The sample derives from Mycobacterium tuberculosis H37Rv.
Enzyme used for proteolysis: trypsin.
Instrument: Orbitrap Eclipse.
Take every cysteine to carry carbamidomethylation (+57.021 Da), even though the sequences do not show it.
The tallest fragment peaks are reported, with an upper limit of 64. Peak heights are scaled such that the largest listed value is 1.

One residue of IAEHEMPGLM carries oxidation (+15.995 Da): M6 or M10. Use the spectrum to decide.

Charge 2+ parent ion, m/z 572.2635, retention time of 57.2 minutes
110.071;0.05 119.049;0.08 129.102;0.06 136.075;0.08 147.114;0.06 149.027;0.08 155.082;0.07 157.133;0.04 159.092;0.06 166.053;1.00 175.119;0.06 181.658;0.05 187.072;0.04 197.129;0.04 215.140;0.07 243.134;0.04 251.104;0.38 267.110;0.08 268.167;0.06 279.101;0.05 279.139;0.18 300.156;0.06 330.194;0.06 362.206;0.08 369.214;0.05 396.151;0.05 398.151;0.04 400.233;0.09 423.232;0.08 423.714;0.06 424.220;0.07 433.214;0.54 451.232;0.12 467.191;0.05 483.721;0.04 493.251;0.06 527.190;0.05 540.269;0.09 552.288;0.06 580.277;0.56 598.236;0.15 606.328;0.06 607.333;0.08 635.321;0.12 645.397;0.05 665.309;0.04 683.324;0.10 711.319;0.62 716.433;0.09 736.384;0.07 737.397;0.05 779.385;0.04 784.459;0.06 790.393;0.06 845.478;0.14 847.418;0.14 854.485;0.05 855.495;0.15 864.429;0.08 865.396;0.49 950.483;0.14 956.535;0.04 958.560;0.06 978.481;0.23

M10 is the modified position, so the peptide reads IAEHEMPGLM(ox). The ion evidence from y(1)+ at 166.053, b(6)+ at 711.319 and b(8)+ at 865.396 matches a modified M10 and not a modification on M6.

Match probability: 0.98
Matched peaks:
- y(1)+, 166.053
- y(2)+, 279.139
- y(4)+, 433.214
- b(4)+, 451.232
- b(5)+, 580.277
- b(6)+, 711.319
- b(8)+, 865.396
- b(9)+, 978.481
- y(2)-CH4SO+, 215.140
- y(4)-CH4SO+, 369.214
- a(2)+, 157.133
- a(6)+, 683.324
- a(9)+, 950.483
- prec-CH4SO++, 540.269
- PG internal, 155.082
- EH internal, 267.110
- PGL internal, 268.167
- EHE internal, 396.151
- HEM internal, 398.151
- AEHE internal, 467.191
- H immonium, 110.071